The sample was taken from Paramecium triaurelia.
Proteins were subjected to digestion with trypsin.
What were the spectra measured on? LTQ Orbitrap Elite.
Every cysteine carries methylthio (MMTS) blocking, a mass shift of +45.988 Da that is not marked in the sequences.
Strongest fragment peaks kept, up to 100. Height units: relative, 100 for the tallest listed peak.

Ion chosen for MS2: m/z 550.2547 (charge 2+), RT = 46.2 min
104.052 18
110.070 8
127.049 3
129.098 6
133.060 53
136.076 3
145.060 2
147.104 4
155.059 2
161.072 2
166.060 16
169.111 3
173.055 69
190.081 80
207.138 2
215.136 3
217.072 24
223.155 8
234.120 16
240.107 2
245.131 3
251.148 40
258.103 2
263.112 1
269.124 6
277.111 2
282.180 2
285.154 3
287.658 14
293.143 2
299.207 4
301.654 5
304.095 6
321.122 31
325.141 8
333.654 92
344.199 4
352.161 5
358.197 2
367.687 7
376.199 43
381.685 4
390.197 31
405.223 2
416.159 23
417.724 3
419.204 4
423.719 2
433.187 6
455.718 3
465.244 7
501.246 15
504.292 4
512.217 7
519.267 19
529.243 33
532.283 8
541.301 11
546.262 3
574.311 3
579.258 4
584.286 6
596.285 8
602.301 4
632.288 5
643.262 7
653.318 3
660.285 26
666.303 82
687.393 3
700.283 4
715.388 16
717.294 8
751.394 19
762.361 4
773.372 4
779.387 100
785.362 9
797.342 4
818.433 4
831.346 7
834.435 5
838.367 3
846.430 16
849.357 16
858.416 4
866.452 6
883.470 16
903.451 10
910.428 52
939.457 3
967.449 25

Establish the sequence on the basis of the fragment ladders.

The neutral mass calculated from the precursor m/z 550.2547 and charge 2+ is 1098.495 Da.

From a start of water plus a proton (19.018), the y ions read from the C-terminal end:
y1 133.060: +114.042 = N
y2 190.081: +57.021 = G
y3 321.122: +131.041 = M
y 849.357: +528.235 = a gap, not read here
From the last y ion to the whole peptide (MH+): 250.15 = a gap (could be H + L/I, in either order)

b series read N-terminus first; origin at a proton (1.007):
b2 251.148: +250.141 = a gap (could be H + L/I, in either order)
b4 405.223: +154.075 = a gap (could be G + P, in either order)
b5 519.267: +114.044 = N
b6 666.303: +147.036 = M(+15.99)
b7 779.387: +113.084 = L/I
b8 910.428: +131.041 = M
b9 967.449: +57.021 = G
The whole peptide (MH+ - H2O) lies 114.04 above the last b ion, matching N

That gives <250.141><154.075>NM(ox)LMGN; these steps do not settle the rest. L = Leu or Ile.

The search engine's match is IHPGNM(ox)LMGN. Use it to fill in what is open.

250.141 = IH (calculated 250.143)
154.075 = PG (calculated 154.074)
Calculated mass 1098.495 Da; observed 1098.495 Da.

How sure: near certain, 99%
Interpreted peaks: b(7) = 779.387, b(6)++ = 333.654, b(6) = 666.303, y(2) = 190.081, y(2)-NH3 = 173.055, y(1) = 133.060, b(8) = 910.428, b(2) = 251.148, internal-PGNM(ox)L = 529.243, b(7)++ = 390.197, y(3) = 321.122, internal-PGNM(ox)LM = 660.285, b(9) = 967.449, internal-PGNM(ox) = 416.159, b(5) = 519.267, a(7) = 751.394, immonium M = 104.052, b(7)-CH4SO = 715.388, y(8) = 849.357, b(8)-CH4SO = 846.430, b(9)-CH4SO = 903.451, y(8)-CH4SO = 785.362, a(2) = 223.155, immonium H = 110.070, b(6)-NH3++ = 325.141, y(3)-NH3 = 304.095, internal-PGN = 269.124, b(7)-NH3 = 762.361, b(6)-CH4SO = 602.301, b(7)-NH3++ = 381.685, internal-LM = 245.131, b(8)++ = 455.718, a(9) = 939.457, b(4) = 405.223